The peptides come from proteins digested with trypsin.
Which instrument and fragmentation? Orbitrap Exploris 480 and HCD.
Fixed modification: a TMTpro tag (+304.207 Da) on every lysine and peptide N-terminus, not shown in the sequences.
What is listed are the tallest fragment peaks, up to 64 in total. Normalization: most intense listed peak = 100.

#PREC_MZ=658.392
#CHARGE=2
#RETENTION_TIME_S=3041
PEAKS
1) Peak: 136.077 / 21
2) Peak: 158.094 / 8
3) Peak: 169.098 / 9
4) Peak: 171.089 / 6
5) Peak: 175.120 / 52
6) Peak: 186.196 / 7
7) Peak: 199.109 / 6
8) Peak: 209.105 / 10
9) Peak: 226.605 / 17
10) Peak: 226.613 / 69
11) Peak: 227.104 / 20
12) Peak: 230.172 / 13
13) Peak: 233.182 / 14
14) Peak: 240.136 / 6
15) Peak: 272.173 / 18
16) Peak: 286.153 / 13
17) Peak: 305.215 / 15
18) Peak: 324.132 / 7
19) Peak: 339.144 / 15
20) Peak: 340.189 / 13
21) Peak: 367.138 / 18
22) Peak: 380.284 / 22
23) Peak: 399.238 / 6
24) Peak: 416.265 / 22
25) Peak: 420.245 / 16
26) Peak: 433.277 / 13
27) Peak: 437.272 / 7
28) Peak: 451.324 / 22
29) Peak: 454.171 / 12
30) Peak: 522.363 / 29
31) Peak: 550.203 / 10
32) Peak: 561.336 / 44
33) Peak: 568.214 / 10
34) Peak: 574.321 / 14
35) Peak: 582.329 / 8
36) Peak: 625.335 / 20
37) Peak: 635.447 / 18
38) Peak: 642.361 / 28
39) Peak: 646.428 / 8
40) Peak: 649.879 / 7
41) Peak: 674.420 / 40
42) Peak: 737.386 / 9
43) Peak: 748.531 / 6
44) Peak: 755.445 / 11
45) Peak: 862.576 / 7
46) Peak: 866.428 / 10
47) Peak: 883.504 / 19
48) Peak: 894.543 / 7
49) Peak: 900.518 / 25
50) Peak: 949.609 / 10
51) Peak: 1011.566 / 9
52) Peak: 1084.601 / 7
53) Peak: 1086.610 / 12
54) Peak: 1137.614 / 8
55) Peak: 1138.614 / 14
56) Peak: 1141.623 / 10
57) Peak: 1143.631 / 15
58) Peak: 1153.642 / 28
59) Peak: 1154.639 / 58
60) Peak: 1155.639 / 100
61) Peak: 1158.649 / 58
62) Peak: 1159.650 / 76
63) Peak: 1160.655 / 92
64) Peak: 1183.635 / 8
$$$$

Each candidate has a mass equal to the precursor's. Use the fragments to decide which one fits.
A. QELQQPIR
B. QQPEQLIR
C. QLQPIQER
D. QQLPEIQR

The answer is QQLPEIQR, option D.

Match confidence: secure, 99%
Interpreted peaks: 158.094: y1-NH3, 175.120: y1, 286.153: y2-NH3, 305.215: tag ion, 340.189: LPE internal, 399.238: y3-NH3, 416.265: y3, 433.277: b1, 561.336: b2, 625.335: y5-NH3, 642.361: y5, 646.428: a3, 649.879: parent-NH3²⁺, 674.420: b3, 755.445: y6, 883.504: y7, 900.518: b5